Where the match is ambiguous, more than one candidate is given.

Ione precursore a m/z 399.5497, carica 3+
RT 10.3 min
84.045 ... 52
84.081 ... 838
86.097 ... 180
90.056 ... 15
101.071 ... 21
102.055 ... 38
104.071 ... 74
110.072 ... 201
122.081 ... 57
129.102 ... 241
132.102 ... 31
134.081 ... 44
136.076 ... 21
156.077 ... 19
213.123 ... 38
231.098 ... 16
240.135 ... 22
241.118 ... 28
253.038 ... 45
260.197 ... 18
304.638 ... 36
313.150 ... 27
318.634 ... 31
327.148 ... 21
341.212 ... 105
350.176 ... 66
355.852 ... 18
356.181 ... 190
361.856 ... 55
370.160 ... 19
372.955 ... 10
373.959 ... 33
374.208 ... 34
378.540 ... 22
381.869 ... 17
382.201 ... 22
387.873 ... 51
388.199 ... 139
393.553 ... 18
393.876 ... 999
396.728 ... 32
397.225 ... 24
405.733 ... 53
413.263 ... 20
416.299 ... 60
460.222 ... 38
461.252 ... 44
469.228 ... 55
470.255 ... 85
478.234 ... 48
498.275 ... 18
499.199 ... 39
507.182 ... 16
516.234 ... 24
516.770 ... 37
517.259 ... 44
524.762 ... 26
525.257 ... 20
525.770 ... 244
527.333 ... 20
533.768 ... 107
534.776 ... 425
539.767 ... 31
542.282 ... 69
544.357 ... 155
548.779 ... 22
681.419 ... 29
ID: KEEEHQRKL, firm, 99%
Explained intensity: 70%
Cleavages seen: 8 of 8
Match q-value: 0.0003
Source protein: Centrosomal protein CEP57L1 (CEP57L1, Q8IYX8)
Protein positions: 204-212
Protein's organism: Homo sapiens
Stretches of unproven order: none
Annotation:
| m/z | ion |
|---|---|
| 393.876 | prec-NH3^3+ |
| 84.081 | imm K-NH3 |
| 534.776 | y8^2+ |
| 525.770 | y8-H2O^2+ |
| 110.072 | imm H |
| 86.097 | imm L/I |
| 544.357 | y4 |
| 341.212 | y5^2+ |
| 470.255 | y7^2+ |
| 416.299 | y3 |
| 469.228 | b7^2+ |
| 405.733 | y6^2+ |
| 84.045 | imm E-H2O |
| 461.252 | y7-H2O^2+ |
| 499.199 | b4-NH3 |
| 102.055 | imm E |
| 460.222 | b7-H2O^2+ |
| 396.728 | y6-H2O^2+ |
| 318.634 | b5-NH3^2+ |
| 132.102 | y1 |
| 681.419 | y5 |
| 241.118 | b2-NH3 |
| 524.762 | b8-NH3^2+ |
| 397.225 | y6-NH3^2+ |
| 516.234 | b4 |
| 240.135 | b2-H2O |
| 101.071 | imm Q |
| 327.148 | b5^2+ |
| 413.263 | int(QRK) |
| 527.333 | y4-NH3 |
| 370.160 | b3-NH3 |
| 260.197 | y2 |

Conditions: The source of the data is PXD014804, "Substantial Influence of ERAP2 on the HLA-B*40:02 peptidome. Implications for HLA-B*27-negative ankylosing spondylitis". The sample originates from Homo sapiens. HLA class I peptides immunopurified from 1x10^9 cells with W6/32 antibody, eluted with 1% TFA, 5 kDa filtered; Reprosil C18-Aqua capillary column, 180 min 7-40% acetonitrile gradient, Q Exactive Plus data-dependent MS/MS. Recorded for this sample: strain: HMy2.C1R transfected with HLA-B*40:02; material: B lymphoblastoid cells; extract: HLA class I-bound peptides (W6/32 immunoaffinity, acid elution). These are peptides measured without any protease digest. Fragmentation mode: HCD.